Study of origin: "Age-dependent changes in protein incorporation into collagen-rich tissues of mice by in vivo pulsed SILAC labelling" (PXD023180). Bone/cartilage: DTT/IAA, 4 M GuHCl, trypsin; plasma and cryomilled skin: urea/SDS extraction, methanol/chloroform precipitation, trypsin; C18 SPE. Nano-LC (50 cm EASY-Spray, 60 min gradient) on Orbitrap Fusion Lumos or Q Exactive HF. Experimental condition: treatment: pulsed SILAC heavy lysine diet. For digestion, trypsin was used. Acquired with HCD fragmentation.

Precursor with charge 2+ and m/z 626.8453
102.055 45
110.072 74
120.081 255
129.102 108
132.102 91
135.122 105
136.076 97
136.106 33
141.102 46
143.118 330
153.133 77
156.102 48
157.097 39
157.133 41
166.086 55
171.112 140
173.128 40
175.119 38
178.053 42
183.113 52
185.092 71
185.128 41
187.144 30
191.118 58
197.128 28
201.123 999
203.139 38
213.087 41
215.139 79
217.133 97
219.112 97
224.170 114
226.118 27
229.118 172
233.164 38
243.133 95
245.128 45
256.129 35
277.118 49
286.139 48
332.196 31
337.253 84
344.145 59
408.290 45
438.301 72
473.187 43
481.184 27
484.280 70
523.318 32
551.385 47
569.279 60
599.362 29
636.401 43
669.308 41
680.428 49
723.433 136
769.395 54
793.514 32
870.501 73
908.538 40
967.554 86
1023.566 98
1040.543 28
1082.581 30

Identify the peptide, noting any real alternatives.
GIDPFSLDALAK[Label:13C(6)], 99%

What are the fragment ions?
143.118 a2, 120.081 immonium F, 171.112 b2, 723.433 y7, 224.170 y2, 135.122 y1-H2O, 967.554 y9, 337.253 y3, 153.133 y1, 870.501 y8, 484.280 y9^2, 286.139 b3, 408.290 y4, 636.401 y6, 136.106 y1-NH3, 523.318 y5, 1082.581 y10

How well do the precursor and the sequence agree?
With a calculated m/z of 626.8476, the error comes to -3.7 ppm.